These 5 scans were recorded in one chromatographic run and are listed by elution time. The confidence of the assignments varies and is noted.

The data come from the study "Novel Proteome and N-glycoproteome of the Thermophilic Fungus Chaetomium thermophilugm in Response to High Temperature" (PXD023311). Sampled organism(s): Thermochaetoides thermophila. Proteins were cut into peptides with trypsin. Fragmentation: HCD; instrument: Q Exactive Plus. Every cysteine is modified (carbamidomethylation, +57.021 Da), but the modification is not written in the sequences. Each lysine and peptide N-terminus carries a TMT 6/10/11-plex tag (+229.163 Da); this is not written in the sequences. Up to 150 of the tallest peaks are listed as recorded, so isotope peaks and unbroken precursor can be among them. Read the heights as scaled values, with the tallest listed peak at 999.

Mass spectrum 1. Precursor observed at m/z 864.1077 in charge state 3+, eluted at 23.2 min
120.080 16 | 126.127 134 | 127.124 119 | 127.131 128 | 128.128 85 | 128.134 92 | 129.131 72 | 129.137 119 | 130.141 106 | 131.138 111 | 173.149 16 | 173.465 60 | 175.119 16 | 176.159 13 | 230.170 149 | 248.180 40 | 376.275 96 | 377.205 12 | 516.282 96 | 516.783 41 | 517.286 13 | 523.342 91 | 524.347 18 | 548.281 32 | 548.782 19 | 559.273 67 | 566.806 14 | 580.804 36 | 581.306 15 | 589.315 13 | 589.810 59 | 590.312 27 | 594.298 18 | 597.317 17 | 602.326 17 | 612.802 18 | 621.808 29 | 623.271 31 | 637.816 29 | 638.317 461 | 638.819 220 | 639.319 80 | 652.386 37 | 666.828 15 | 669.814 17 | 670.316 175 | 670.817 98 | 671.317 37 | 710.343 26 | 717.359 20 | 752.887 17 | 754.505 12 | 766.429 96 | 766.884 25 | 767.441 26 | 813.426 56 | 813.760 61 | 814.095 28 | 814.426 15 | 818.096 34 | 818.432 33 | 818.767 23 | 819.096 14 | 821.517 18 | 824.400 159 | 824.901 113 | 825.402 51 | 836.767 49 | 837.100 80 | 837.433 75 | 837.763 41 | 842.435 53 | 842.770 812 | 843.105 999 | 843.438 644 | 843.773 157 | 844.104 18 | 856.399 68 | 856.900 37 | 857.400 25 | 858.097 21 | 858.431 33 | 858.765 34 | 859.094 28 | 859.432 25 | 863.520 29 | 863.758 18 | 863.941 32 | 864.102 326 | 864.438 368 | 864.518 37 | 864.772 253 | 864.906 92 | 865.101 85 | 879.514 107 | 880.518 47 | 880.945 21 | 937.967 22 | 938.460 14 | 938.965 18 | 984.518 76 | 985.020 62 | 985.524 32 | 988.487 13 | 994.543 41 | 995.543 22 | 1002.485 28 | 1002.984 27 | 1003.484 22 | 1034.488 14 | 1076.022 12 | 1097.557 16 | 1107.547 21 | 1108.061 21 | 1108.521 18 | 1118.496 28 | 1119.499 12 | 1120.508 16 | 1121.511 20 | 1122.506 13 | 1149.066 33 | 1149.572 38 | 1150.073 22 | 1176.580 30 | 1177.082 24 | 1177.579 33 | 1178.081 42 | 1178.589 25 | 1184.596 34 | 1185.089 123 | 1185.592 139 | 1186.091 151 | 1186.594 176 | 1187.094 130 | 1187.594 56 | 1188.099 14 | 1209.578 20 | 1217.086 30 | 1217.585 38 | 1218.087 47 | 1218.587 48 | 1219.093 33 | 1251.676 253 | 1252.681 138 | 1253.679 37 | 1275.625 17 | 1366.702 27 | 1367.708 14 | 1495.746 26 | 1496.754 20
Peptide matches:
1) M[Oxidation]MDKDEN[Deamidated]GSLDINEFK (90%)
PTMs: oxidation on M1 and deamidation on N7 | Taxon: Chaetomium thermophilum | Observed mass: 2589.301 Da
Fragment ions: Imm-F (120.080), reporter ion (126.127), reporter ion (127.124), reporter ion (127.131), reporter ion (128.128), reporter ion (128.134), reporter ion (129.131), reporter ion (129.137), reporter ion (130.141), reporter ion (131.138), intact tag (230.170), y1 (376.275), b1 (377.205), y2 (523.342), y2 iso1 (524.347), b5++ (548.281), b5++ iso1 (548.782), b3-CH4SO (559.273), y8-NH3++ (589.315), b6++ (612.802), b3 (623.271), y3 (652.386), b7++ (670.316), b7++ iso1 (670.817), b7++ iso2 (671.317), internal DKDE (717.359), y4 (766.429), p-CH4SO+++ (842.770), p-CH4SO+++ iso1 (843.105), p-CH4SO+++ iso2 (843.438), p-CH4SO+++ iso3 (843.773), b11++ (856.399), b11++ iso1 (856.900), b11++ iso2 (857.400), p-H2O+++ (858.097), p-H2O+++ iso1 (858.431), p-H2O+++ iso2 (858.765), p-H2O+++ iso3 (859.094), p+++ (864.102), p+++ iso1 (864.438), p+++ iso2 (864.772), p+++ iso3 (865.101), y5 (879.514), y5 iso1 (880.518), y13++ (984.518), y13++ iso1 (985.020), y13++ iso2 (985.524), y6 (994.543), y6 iso1 (995.543), b14++ (1034.488), y15++ (1107.547), y9 (1251.676), y9 iso1 (1252.681), y9 iso2 (1253.679), b7-CH4SO (1275.625), y10 (1366.702), y10 iso1 (1367.708), y11 (1495.746), y11 iso1 (1496.754)

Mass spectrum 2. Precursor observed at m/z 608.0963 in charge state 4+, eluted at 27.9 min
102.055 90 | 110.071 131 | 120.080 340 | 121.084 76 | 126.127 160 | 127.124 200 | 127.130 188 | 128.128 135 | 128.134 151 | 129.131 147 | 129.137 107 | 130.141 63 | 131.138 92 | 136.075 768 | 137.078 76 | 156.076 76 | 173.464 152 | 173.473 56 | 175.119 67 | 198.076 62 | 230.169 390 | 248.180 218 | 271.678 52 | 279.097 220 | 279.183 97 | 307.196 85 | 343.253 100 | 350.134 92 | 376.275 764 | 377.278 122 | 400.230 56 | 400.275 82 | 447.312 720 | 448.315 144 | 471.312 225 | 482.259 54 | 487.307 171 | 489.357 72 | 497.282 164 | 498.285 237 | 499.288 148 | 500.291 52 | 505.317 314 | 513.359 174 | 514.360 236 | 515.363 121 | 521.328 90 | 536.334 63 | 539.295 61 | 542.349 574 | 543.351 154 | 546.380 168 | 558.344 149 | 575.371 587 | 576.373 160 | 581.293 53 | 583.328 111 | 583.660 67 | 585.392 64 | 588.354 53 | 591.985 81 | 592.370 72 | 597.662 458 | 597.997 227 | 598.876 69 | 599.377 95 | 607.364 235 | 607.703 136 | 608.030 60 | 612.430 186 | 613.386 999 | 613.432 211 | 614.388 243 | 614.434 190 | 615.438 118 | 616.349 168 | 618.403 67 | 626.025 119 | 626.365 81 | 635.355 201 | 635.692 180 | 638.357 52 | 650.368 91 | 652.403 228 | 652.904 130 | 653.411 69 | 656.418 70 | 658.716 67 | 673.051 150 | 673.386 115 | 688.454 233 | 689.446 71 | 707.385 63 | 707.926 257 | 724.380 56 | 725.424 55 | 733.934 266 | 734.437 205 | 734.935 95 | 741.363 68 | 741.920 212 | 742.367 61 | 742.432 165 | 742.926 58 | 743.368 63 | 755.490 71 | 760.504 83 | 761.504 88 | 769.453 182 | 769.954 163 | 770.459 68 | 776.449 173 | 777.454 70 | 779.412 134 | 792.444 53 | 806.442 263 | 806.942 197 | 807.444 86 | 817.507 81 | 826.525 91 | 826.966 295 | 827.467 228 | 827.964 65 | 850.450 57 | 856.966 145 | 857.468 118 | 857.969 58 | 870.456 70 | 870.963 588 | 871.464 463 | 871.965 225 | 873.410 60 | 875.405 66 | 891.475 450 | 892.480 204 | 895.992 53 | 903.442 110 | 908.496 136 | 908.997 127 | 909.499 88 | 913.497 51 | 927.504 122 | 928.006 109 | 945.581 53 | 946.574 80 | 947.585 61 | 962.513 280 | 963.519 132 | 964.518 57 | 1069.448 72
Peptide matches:
1) IQAAYDAYKEELQAK picked at isotope +1 (99%)
PTMs: only the fixed ones | Taxon: Chaetomium thermophilum | Observed mass: 2428.356 Da (M+1 peak)
Fragment ions: Imm-E (102.055), reporter ion (126.127), reporter ion (127.124), reporter ion (127.130), reporter ion (128.128), reporter ion (128.134), reporter ion (129.131), reporter ion (129.137), reporter ion (130.141), reporter ion (131.138), Imm-Y (136.075), Imm-Y iso1 (137.078), intact tag (230.169), internal YD (279.097), b1 (343.253), internal AYD (350.134), y1 (376.275), y1 iso1 (377.278), y2 (447.312), y2 iso1 (448.315), b2 (471.312), internal KE (487.307), internal YK (521.328), b3 (542.349), b3 iso1 (543.351), y3-NH3 (558.344), y3 (575.371), y3 iso1 (576.373), a4 (585.392), b4 (613.386), b4 iso1 (614.388), internal KEE (616.349), internal YKE (650.368), y7++ (652.403), y7++ iso1 (652.904), y7++ iso2 (653.411), y4 (688.454), y8-NH3++ (725.424), y8++ (733.934), y8++ iso1 (734.437), y8++ iso2 (734.935), b9++ (741.920), y9++ (769.453), y9++ iso1 (769.954), y9++ iso2 (770.459), b5 (776.449), b5 iso1 (777.454), internal YKEE (779.412), b10++ (806.442), b10++ iso1 (806.942), b10++ iso2 (807.444), y10++ (826.966), y10++ iso1 (827.467), y10++ iso2 (827.964), b11++ (870.963), b11++ iso1 (871.464), b11++ iso2 (871.965), b6 (891.475), b6 iso1 (892.480), y11++ (908.496), y11++ iso1 (908.997), y11++ iso2 (909.499), b12++ (927.504), b12++ iso1 (928.006), b7 (962.513), b7 iso1 (963.519), b7 iso2 (964.518)

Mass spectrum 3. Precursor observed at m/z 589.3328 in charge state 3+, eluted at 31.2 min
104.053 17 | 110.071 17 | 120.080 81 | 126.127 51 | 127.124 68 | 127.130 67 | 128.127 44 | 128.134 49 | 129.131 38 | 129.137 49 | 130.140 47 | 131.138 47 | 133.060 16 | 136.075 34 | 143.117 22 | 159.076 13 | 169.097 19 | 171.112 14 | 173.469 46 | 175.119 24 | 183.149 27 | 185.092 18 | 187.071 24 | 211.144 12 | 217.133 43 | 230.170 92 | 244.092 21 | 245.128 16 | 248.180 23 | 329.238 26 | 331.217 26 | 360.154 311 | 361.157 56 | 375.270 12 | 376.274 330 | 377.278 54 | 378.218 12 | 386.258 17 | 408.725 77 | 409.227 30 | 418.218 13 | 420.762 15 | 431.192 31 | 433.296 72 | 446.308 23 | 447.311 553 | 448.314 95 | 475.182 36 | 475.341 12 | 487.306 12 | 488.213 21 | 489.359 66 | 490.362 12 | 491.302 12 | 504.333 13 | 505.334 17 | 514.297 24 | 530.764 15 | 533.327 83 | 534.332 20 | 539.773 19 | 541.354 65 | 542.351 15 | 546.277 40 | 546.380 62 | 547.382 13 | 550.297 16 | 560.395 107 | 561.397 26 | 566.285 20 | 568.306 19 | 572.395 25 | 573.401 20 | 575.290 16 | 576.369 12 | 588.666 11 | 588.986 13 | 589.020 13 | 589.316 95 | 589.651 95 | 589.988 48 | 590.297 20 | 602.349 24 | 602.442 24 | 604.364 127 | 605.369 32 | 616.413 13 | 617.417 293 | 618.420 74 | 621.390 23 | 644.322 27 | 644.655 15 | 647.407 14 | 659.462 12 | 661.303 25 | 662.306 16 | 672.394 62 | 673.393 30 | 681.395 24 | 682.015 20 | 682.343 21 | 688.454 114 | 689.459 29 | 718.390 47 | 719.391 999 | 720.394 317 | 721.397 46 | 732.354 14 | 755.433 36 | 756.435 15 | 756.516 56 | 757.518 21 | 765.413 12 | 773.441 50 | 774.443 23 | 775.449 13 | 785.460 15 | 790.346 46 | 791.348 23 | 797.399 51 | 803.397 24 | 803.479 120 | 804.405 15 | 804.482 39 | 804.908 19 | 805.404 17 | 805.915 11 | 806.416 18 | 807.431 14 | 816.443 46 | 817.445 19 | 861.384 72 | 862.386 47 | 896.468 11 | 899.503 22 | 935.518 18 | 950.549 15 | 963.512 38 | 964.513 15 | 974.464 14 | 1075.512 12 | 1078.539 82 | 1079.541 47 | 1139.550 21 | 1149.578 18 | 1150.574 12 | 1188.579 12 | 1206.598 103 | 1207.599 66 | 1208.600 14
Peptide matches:
1) VGFADPFDAGLAK (99%)
PTMs: only the fixed ones | Taxon: Chaetomium thermophilum | Observed mass: 1764.977 Da
Fragment ions: Imm-F (120.080), reporter ion (126.127), reporter ion (127.124), reporter ion (127.130), reporter ion (128.127), reporter ion (128.134), reporter ion (129.131), reporter ion (129.137), reporter ion (130.140), reporter ion (131.138), internal GL-CO (143.117), internal AD-CO (159.076), internal GL (171.112), internal AD (187.071), internal PF-CO (217.133), intact tag (230.170), internal DAG (244.092), internal PF (245.128), b1 (329.238), internal DPF (360.154), internal DPF iso1 (361.157), y1 (376.274), y1 iso1 (377.278), b2 (386.258), internal FADP (431.192), y2 (447.311), y2 iso1 (448.314), internal DPFD (475.182), internal PFDAG (488.213), a3 (505.334), b3 (533.327), b3 iso1 (534.332), y3 (560.395), y3 iso1 (561.397), a4 (576.369), b4 (604.364), b4 iso1 (605.369), y4 (617.417), y4 iso1 (618.420), y5 (688.454), y5 iso1 (689.459), b5 (719.391), b5 iso1 (720.394), b5 iso2 (721.397), y6 (803.479), y6 iso1 (804.482), b6 (816.443), b6 iso1 (817.445), a7 (935.518), y7 (950.549), b7 (963.512), b7 iso1 (964.513), b8 (1078.539), b8 iso1 (1079.541), b9 (1149.578), b9 iso1 (1150.574), b10-H2O (1188.579), b10 (1206.598), b10 iso1 (1207.599), b10 iso2 (1208.600)

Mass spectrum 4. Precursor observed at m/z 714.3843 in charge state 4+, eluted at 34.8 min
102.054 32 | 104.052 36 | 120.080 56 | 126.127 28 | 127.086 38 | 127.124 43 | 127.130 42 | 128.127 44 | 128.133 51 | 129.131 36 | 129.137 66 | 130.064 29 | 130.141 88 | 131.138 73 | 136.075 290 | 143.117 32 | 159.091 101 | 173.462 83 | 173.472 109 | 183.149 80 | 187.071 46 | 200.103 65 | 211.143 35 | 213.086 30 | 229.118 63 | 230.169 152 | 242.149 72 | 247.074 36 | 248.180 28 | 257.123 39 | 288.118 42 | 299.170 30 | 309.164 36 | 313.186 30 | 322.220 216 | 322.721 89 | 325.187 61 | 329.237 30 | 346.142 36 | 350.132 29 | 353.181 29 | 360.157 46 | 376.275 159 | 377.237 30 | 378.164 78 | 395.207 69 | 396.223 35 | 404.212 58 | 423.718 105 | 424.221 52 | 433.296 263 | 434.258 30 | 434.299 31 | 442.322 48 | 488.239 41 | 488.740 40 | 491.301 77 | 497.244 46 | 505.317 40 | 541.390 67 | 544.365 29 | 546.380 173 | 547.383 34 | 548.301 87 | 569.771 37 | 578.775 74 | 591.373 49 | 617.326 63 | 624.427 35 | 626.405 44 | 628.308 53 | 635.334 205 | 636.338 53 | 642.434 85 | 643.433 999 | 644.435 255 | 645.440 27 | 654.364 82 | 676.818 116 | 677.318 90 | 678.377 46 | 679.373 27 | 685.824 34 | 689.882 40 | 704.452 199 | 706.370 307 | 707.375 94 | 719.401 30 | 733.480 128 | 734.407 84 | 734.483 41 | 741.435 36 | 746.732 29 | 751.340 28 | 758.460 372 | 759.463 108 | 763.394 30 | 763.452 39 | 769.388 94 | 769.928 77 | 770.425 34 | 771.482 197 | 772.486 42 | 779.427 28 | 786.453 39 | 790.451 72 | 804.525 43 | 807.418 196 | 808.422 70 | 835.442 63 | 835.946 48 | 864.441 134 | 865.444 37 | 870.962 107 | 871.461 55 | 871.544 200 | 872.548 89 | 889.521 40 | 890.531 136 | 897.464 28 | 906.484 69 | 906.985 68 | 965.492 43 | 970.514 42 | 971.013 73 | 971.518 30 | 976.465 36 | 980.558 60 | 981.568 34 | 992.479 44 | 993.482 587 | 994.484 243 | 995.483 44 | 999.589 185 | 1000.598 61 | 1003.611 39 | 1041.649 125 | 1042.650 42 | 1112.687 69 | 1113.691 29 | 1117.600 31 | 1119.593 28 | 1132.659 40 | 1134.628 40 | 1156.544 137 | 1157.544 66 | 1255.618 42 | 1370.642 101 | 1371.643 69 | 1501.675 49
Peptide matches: no reliable match
Observed mass: 2853.508 Da

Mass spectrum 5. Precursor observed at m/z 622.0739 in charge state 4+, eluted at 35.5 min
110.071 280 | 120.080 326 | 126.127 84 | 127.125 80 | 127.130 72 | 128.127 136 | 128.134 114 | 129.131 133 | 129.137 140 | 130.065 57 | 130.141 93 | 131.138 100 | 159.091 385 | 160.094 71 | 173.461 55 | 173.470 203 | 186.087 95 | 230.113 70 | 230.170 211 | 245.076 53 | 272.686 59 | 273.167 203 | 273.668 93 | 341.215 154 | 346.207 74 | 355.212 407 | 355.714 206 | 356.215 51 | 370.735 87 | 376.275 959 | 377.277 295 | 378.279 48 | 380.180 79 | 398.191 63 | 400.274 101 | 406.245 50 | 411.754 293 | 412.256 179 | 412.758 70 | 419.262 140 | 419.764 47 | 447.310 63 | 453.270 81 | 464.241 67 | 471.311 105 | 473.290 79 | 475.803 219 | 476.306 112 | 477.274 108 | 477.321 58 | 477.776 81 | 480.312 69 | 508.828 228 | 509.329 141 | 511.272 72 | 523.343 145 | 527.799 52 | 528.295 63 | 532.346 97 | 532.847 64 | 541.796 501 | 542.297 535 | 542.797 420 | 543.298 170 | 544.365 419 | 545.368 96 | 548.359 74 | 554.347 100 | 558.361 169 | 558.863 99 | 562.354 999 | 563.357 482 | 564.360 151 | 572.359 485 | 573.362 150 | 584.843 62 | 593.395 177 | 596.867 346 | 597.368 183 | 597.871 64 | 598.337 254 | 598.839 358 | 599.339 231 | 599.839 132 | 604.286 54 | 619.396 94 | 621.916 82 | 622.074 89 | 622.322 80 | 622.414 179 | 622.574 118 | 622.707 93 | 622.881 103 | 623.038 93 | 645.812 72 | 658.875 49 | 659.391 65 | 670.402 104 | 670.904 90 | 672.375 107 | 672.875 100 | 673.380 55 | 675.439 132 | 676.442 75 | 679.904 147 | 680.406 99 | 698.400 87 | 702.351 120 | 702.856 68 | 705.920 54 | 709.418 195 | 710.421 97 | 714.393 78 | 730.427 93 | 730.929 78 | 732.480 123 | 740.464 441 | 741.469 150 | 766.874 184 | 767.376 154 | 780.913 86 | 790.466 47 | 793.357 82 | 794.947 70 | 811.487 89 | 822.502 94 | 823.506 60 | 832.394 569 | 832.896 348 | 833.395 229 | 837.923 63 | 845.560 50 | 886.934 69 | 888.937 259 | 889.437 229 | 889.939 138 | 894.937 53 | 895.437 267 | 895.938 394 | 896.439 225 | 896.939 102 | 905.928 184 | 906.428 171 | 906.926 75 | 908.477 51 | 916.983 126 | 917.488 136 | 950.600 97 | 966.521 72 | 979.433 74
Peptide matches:
1) AVATHLMELFTDDDLWK with a sodium ion in place of a proton (+21.982 Da) (unlocalised) (90%)
Taxon: Chaetomium thermophilum | Observed mass: 2484.266 Da
Fragment ions: Imm-H (110.071), Imm-F (120.080), reporter ion (126.127), reporter ion (127.125), reporter ion (127.130), reporter ion (128.127), reporter ion (128.134), reporter ion (129.131), reporter ion (129.137), reporter ion (130.141), reporter ion (131.138), Imm-W (159.091), Imm-W iso1 (160.094), intact tag (230.170), y2-NH3++ (273.167), y2-NH3++ iso1 (273.668), b5-H2O++ (346.207), b5++ (355.212), b5++ iso1 (355.714), b5++ iso2 (356.215), y1 (376.275), y1 iso1 (377.277), y1 iso2 (378.279), b2 (400.274), b6++ (411.754), b6++ iso1 (412.256), b6++ iso2 (412.758), y5++ (464.241), b3 (471.311), b7++ (477.274), b7++ iso1 (477.776), b8++ (541.796), b8++ iso1 (542.297), b8++ iso2 (542.797), b8++ iso3 (543.298), a4 (544.365), a4 iso1 (545.368), b4-H2O (554.347), y2 (562.354), y2 iso1 (563.357), y2 iso2 (564.360), b4 (572.359), b4 iso1 (573.362), b9++ (598.337), b9++ iso1 (598.839), b9++ iso2 (599.339), b9++ iso3 (599.839), p++++ (622.074), p++++ iso1 (622.322), p++++ iso2 (622.574), y8++ (645.812), y3 (675.439), y3 iso1 (676.442), y9++ (702.351), y9++ iso1 (702.856), b5 (709.418), b5 iso1 (710.421), y10++ (766.874), y10++ iso1 (767.376), y4 (790.466), b6 (822.502), b6 iso1 (823.506), y11++ (832.394), y11++ iso1 (832.896), y11++ iso2 (833.395), y12++ (888.937), y12++ iso1 (889.437), y12++ iso2 (889.939), b14++ (905.928), b14++ iso1 (906.428), b14++ iso2 (906.926)